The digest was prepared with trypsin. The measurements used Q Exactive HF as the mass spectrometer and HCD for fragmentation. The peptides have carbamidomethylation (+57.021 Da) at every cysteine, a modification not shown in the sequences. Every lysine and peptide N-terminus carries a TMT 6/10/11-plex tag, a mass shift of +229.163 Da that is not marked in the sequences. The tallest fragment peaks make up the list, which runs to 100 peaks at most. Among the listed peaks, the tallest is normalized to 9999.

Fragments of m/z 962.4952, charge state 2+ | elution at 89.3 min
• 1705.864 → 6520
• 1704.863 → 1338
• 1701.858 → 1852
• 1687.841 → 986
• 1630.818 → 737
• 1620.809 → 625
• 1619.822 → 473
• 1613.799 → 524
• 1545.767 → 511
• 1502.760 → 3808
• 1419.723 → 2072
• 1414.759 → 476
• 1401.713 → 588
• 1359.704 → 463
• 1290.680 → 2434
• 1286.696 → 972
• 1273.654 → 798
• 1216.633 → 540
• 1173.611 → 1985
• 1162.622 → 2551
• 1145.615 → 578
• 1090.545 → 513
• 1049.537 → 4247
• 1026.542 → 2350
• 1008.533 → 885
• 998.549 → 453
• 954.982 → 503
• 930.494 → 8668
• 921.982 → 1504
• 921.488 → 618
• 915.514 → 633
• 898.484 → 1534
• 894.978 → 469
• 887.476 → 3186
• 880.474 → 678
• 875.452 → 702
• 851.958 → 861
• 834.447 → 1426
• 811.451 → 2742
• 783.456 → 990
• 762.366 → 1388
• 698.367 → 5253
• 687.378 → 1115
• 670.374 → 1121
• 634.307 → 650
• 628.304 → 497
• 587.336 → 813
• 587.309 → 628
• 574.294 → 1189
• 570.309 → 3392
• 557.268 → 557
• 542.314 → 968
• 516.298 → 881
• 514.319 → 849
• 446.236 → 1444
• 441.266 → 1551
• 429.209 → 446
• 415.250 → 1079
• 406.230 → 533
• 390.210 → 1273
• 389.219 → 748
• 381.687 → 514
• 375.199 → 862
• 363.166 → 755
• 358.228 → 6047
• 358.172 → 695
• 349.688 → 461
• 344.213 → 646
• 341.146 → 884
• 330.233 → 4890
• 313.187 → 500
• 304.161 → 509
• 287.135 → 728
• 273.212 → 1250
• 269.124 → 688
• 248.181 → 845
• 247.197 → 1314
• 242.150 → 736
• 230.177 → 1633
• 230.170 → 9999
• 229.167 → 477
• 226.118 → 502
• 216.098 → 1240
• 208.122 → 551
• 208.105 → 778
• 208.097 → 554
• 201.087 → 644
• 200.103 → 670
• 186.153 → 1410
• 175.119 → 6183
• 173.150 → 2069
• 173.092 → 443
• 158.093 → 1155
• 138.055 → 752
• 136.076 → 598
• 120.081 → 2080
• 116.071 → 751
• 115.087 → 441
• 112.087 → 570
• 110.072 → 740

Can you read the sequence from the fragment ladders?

A neutral mass of 1922.976 Da follows from the precursor at m/z 962.4952 with charge 2+.

y series, read from the C-terminus, starting from water plus a proton (19.018):
y1 175.119: +156.101 = R
y2 304.161: +129.042 = E
y3 375.199: +71.038 = A
y4 446.236: +71.037 = A
y5 574.294: +128.058 = Q
y6 687.378: +113.084 = L/I
y7 834.447: +147.069 = F
y9 1049.537: +215.090 = a gap that may be N + T, or Q + S (this step gives no order)
y10 1162.622: +113.085 = L/I
y11 1290.680: +128.058 = Q
y12 1419.723: +129.043 = E
What remains between the final y ion and the whole peptide (MH+)? 504.26 = a gap that may be M(+15.99) + Q, after taking off the terminal +229.16 (this step gives no order)

We read the b series from the N-terminus, starting from a proton (1.007):
b1 358.228: +357.221 = Q with the terminal +229.16
b3 634.307: +276.079 = a gap that may be E + M(+15.99) (this step gives no order)
b4 762.366: +128.059 = Q
b5 875.452: +113.086 = L/I
b7 1090.545: +215.093 = a gap that may be N + T, or Q + S (this step gives no order)

b 358.228 plus y 1419.723 differs from the neutral mass plus two protons by 147.04 = M(+15.99)

Combined: QM(+15.99)EQL<215.093>FLQAAER. These steps give only the mass of each gap. Each L may be isoleucine.

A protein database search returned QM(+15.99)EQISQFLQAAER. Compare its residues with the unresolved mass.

SQ accounts for the 215.093 gap (calc. 215.091).
Its calculated mass is 1922.972 Da, and the precursor gives 1922.976.

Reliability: 0.99
Fragment matches: 175.119 (y1), 304.161 (y2), 375.199 (y3), 446.236 (y4), 574.294 (y5), 687.378 (y6), 834.447 (y7), 1049.537 (y9), 1162.622 (y10), 1290.680 (y11), 1419.723 (y12), 358.228 (b1), 634.307 (b3), 762.366 (b4), 875.452 (b5), 1090.545 (b7), 158.093 (y1-NH3), 287.135 (y2-NH3), 358.172 (y3-NH3), 429.209 (y4-NH3), 557.268 (y5-NH3), 1273.654 (y11-NH3), 1401.713 (y12-H2O), 1502.760 (y13-CH4SO), 441.266 (b2-CH4SO), 570.309 (b3-CH4SO), 698.367 (b4-CH4SO), 811.451 (b5-CH4SO), 898.484 (b6-CH4SO), 1026.542 (b7-CH4SO), 1173.611 (b8-CH4SO), 1286.696 (b9-CH4SO), 1414.759 (b10-CH4SO), 330.233 (a1), 930.494 (prec-CH4SO++), 313.187 (internal LQA), 363.166 (internal SQF), 389.219 (internal QFL), 112.087 (imm R-NH3), 120.081 (imm F), 230.170 (cleaved tag)